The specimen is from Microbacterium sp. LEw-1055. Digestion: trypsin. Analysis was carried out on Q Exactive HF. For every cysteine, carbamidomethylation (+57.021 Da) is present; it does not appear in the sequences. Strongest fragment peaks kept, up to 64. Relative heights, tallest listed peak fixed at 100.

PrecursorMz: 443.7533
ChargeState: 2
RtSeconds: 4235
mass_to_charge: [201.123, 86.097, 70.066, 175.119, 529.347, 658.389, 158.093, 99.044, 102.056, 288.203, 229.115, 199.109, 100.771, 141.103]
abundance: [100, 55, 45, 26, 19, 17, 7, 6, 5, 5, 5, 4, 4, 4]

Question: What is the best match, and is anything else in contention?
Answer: DLEGALLR (prob. 99%)

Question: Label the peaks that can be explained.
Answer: 201.123 [a2]; 86.097 [Imm-L/I]; 175.119 [y1]; 529.347 [y5]; 658.389 [y6]; 158.093 [y1-NH3]; 102.056 [Imm-E]; 288.203 [y2]; 229.115 [b2]